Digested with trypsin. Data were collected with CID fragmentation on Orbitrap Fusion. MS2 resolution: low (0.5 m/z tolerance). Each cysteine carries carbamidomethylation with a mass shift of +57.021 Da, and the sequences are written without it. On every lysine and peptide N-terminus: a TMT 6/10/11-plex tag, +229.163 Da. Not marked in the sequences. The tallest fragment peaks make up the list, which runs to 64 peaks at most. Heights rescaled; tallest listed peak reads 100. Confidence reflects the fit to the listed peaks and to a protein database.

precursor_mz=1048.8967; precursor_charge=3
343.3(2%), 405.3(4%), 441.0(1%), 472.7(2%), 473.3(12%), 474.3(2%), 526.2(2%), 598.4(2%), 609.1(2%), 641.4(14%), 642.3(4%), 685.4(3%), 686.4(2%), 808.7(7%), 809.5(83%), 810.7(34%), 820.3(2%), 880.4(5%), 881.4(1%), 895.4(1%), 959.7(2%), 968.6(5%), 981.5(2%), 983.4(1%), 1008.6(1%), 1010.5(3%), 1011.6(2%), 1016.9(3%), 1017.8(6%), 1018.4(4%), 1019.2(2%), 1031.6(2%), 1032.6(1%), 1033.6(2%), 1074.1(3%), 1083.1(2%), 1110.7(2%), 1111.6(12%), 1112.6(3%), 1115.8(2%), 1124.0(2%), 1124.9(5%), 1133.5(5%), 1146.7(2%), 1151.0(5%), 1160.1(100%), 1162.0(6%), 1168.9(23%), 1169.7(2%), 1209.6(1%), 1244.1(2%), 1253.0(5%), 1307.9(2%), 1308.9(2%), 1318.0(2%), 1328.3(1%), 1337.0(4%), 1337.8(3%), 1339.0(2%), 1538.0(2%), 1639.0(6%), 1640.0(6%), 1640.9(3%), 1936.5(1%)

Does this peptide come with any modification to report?
Negative.

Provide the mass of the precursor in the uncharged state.
3143.668 Da, from (m/z − 1.00728) × 3.

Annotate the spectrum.
y2 +PK: 473.3
y4 +PA: 641.4
y6 +PA: 809.5
y6(2+): 405.3
y7 +A: 880.4
y8 +T: 981.5
y9 +E: 1110.7
y18(2+): 1017.8
b1 +L: 343.3
b4 +PAS: 598.4
b5 +S: 685.4
b8 +PLD: 1010.5
b9 +T: 1111.6
b14: 1639.0
b17(2+) +PAE: 968.6
b21(2+): 1168.9
y24-H2O(2+): 1308.9
b20-H2O(2+): 1124.0
y2 M+1: 474.3
y4 M+1: 642.3
b5 M+1: 686.4
y6 M+1: 810.7
y7 M+1: 881.4
b8 M+1: 1011.6
b9 M+1: 1112.6
b14 M+1: 1640.0

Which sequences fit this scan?
LPASSPLDTPVDDTPAEVETAPAPAPK [high, 99%]

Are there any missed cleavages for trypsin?
Missed sites: 0.